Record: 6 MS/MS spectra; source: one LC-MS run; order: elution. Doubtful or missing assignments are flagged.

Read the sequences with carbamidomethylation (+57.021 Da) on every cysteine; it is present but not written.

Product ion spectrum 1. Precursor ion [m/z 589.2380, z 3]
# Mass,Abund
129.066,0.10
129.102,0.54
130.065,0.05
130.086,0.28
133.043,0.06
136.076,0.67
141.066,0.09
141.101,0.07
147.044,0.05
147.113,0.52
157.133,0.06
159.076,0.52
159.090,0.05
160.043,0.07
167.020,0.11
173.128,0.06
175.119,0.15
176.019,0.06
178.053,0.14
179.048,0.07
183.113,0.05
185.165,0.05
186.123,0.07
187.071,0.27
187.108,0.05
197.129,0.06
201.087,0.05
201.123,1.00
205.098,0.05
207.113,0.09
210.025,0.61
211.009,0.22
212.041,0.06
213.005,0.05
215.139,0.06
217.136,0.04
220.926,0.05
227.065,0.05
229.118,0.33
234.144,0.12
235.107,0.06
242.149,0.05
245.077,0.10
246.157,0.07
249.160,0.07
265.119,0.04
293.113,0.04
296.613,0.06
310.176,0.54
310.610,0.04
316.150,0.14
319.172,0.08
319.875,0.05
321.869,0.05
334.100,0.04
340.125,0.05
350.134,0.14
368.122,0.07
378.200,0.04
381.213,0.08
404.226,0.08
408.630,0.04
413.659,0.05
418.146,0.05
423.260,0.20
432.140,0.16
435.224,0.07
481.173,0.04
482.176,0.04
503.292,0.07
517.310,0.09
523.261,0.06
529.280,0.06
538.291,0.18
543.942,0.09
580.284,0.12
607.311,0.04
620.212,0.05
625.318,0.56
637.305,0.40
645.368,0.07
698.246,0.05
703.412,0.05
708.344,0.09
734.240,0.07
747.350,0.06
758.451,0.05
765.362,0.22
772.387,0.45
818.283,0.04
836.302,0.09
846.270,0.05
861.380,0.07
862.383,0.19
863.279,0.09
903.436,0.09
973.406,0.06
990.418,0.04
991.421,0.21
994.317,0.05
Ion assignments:
129.102	y1-H2O
130.086	y1-NH3
136.076	Imm-Y
147.113	y1
201.123	a2
229.118	b2
310.176	y2
316.150	int SDI
350.134	int FSD
423.260	y3
432.140	b7^2
481.173	int MFSD
538.291	y4
607.311	y5-H2O
625.318	y5
734.240	b6
772.387	y6
863.279	b7
903.436	y7
994.317	b8
Best match: DLISHDEMFSDIYK plus an iron(III) ion in place of three protons (+52.911 Da), site not determined - 0.90

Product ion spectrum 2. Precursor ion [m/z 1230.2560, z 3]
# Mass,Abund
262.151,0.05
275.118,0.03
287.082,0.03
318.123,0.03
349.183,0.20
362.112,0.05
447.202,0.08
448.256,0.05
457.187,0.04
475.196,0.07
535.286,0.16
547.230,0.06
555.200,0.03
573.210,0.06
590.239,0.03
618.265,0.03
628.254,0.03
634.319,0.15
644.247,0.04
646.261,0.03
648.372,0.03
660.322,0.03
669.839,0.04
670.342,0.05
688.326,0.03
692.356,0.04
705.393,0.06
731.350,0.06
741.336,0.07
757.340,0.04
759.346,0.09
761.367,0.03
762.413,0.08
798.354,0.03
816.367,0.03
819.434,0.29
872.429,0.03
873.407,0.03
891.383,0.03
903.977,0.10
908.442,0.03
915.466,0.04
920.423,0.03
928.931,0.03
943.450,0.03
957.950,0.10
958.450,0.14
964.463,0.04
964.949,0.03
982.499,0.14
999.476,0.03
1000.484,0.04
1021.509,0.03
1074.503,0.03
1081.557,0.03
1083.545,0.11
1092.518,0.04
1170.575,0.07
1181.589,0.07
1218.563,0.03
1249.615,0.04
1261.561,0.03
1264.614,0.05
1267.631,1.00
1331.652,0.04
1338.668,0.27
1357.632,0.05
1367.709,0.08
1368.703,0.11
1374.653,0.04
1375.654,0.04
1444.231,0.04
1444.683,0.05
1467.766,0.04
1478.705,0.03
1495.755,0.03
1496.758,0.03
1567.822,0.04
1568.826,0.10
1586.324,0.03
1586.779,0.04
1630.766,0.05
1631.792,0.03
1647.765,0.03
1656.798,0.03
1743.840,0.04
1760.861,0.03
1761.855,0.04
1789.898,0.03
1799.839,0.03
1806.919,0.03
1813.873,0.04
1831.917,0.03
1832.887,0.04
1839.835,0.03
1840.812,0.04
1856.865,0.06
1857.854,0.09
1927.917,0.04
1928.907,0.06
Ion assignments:
262.151	y2
287.082	b3-H2O
349.183	y3
362.112	b4
447.202	a5
448.256	y4
457.187	b5-H2O
475.196	b5
535.286	y5
618.265	a8
628.254	b8-H2O
634.319	y13^2
646.261	b8
648.372	y6
669.839	y14^2
670.342	y14^2+i
705.393	y7
731.350	a9
741.336	b9-H2O
759.346	b9
762.413	y8
798.354	b10-H2O
816.367	b10
819.434	y9
964.463	b23-NH3^2
982.499	y10
1083.545	y11
1170.575	y12
1249.615	y13-H2O
1267.631	y13
1338.668	y14
1813.873	b21-NH3
1927.917	b23-NH3
1928.907	b23-NH3+i
Best match: GSCGIGGGIGGGSSRISSVLAGGSCRAPSTYGGGLSVSSR at M+3 - 0.90
Backbone bonds with an ion: 18 of 39
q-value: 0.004
Order taken from the database: G1-G4, G11-R26, S39-R40

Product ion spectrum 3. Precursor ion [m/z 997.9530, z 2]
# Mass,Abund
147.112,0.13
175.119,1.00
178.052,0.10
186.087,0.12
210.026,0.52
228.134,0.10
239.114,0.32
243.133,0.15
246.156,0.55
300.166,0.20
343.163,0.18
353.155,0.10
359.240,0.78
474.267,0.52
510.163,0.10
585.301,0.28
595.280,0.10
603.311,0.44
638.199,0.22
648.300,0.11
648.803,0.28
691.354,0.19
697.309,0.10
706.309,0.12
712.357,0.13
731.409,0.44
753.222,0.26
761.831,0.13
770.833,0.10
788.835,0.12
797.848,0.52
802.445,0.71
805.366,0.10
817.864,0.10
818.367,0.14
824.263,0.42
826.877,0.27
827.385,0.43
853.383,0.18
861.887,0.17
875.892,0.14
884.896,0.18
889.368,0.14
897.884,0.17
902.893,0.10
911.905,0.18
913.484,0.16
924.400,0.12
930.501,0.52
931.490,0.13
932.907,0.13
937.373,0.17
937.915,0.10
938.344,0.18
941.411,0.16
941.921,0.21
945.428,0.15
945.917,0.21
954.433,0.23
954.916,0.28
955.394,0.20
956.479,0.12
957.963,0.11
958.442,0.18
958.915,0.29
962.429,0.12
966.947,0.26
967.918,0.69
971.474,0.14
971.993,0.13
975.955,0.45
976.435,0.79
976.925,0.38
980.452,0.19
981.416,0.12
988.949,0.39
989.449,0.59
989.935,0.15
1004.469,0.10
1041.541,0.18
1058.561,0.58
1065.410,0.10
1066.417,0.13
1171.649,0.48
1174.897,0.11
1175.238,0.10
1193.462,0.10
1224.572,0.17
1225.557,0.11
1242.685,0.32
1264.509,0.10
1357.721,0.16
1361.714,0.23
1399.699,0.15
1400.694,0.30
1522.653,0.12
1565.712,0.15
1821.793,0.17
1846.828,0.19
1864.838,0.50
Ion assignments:
175.119	y1
228.134	b2
246.156	y2
343.163	b3
359.240	y3
474.267	y4
585.301	y5-H2O
603.311	y5
638.199	b5
731.409	y6
753.222	b6
761.831	y13-NH3^2
802.445	y7
817.864	y14-H2O^2
818.367	y14-NH3^2
824.263	b7
826.877	y14^2
827.385	y14^2+i
913.484	y8-NH3
930.501	y8
932.907	y16-NH3^2
941.411	y16^2
941.921	y16^2+i
988.949	precursor-H2O^2
989.449	precursor-NH3^2
1041.541	y9-NH3
1058.561	y9
1065.410	b9
1066.417	b9+i
1171.649	y10
1193.462	b10
1242.685	y11
1264.509	b11
1357.721	y12
1522.653	y13-NH3
Best match: LNDLEDALQQAKEDLAR, carrying an iron(III) ion in place of three protons (+52.911 Da) at an undetermined site - 0.90

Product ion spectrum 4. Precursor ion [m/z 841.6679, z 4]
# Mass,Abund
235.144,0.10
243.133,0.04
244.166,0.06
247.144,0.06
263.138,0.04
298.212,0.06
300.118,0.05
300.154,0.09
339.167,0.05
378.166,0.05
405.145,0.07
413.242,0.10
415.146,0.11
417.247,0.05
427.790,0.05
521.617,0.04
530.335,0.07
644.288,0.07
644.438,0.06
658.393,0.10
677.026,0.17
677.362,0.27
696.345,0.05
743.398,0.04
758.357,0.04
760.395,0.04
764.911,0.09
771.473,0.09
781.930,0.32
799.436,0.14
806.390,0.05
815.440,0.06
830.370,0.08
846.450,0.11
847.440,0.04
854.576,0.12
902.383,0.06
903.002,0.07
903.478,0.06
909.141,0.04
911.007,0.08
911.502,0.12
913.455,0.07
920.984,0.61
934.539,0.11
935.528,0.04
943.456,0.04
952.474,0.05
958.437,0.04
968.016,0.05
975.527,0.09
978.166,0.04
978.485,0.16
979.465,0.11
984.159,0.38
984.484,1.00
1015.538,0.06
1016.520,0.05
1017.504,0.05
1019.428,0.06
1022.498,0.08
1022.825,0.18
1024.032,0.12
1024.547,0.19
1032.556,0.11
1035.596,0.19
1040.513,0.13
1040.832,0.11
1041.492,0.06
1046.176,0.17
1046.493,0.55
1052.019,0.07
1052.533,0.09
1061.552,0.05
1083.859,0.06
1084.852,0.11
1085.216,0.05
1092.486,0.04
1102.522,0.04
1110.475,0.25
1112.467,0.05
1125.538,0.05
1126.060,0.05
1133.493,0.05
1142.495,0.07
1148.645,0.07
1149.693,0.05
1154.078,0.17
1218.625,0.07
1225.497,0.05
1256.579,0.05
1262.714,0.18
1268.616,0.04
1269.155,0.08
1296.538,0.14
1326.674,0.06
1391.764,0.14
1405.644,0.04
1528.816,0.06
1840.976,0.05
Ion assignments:
298.212	b3
300.118	int DPS
300.154	int LAD
413.242	b4
415.146	int DPSD
417.247	y3
530.335	y4
644.288	int PSDDTK
658.393	y5
764.911	y12^2
771.473	y6
815.440	y13^2
920.984	y15^2
934.539	y7
978.485	y16^2
984.159	y25^3
1022.498	y26^3
1022.825	y26^3+i
1035.596	y8
1046.176	y27^3
1052.019	y17^2
1083.859	y28^3
1148.645	y9
1154.078	y19^2
1262.714	y10
1391.764	y11
1528.816	y12
1840.976	y15
Best match: ILADPSDDTKGFFDPNTHENLTYLQLLER at M+1 - 0.60

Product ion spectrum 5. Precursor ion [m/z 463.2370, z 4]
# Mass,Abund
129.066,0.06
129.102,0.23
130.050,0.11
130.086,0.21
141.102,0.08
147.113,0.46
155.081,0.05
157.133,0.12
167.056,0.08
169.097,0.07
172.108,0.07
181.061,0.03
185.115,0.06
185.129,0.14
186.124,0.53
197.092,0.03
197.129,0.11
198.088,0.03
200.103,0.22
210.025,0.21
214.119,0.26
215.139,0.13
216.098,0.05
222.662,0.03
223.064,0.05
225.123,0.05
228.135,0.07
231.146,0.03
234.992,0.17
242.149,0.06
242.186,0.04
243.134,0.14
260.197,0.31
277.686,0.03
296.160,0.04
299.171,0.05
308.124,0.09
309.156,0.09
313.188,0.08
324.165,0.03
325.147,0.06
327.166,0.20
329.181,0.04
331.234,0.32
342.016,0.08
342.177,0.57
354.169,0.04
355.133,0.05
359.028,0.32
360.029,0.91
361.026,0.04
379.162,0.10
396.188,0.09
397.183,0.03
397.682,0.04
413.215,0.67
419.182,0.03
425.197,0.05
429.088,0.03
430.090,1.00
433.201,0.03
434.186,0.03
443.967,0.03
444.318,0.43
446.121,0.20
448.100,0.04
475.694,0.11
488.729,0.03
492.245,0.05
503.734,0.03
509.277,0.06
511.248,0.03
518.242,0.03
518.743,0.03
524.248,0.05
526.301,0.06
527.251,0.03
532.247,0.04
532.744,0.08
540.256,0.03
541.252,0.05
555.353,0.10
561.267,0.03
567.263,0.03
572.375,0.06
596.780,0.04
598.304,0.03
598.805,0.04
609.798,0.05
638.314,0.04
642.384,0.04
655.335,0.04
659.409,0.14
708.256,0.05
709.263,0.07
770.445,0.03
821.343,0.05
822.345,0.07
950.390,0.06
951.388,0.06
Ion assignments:
129.102	y1-H2O
130.086	y1-NH3
147.113	y1
186.124	a2
197.092	b2-NH3
214.119	b2
222.662	y4^2
242.186	y2-H2O
260.197	y2
299.171	int VQA
313.188	int QAL
324.165	b3-H2O
325.147	b3-NH3
329.181	int LQS
331.234	y3
342.177	b3
396.188	b4-NH3
413.215	b4
444.318	y4
509.277	b5-NH3
526.301	b5
555.353	y5-NH3
572.375	y5
642.384	y6-NH3
659.409	y6
708.256	b6
770.445	y7-NH3
821.343	b7
Best match: NVQALEIELQSQLALK with an iron(III) ion in place of three protons (+52.911 Da) (unlocalised) - 0.90

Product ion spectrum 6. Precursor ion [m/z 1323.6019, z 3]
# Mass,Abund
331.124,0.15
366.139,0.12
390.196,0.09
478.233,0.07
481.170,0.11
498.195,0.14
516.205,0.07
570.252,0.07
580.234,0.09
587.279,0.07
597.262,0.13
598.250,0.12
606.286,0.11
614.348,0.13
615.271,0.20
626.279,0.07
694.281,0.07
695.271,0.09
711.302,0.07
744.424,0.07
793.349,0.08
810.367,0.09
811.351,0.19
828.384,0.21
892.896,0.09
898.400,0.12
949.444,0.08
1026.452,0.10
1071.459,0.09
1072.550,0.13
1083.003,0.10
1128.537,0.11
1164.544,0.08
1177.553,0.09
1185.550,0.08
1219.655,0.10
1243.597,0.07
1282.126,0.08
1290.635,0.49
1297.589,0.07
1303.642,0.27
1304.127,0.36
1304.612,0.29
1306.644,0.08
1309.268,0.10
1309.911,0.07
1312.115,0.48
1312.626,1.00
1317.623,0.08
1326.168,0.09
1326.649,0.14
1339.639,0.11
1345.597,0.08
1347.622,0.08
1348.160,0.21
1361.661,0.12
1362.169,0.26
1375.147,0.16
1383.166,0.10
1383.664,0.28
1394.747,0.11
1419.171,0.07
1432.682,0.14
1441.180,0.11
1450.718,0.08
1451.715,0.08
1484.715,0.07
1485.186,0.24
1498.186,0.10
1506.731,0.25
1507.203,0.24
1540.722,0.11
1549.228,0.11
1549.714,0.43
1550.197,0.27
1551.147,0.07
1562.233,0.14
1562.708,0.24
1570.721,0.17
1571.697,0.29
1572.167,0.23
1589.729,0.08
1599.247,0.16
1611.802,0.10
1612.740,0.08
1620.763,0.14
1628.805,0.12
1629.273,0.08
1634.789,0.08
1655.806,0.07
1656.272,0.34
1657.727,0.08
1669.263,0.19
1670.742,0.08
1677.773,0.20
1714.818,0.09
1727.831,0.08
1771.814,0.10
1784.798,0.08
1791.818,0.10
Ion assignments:
331.124	int TGGD
478.233	y4
498.195	b6-H2O
516.205	b6
587.279	a7
597.262	b7-H2O
598.250	b7-NH3
606.286	y5
615.271	b7
711.302	b8-H2O
810.367	b9-H2O
811.351	b9-NH3
828.384	b9
898.400	y7
1026.452	y8
1071.459	b11-NH3
1083.003	b22-H2O^2
1185.550	y19^2
1297.589	y10
1312.115	y22^2
1312.626	y22^2+i
1317.623	precursor-NH3^3
1347.622	y23^2
1383.166	y24^2
1383.664	y24^2+i
1562.233	y27-NH3^2
1570.721	y27^2
Best match: GQTGGDVNVEMDAAPGVDLSRILN[Deamidated]EMRDQYEQMAEK at M+1 - 0.85
Backbone bonds with an ion: 12 of 35
Order taken from the database: G1-D6, N8-V9, E10-D12, P15-V17, D18-M26, R27-D28, Y30-E31, M33-K36

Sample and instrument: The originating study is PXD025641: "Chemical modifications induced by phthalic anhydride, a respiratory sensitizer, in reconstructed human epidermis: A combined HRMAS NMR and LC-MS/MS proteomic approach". The sample under study is from Homo sapiens. The sample: material: reconstructed human epidermis. Enzyme: trypsin. Source instrument: Q Exactive HF.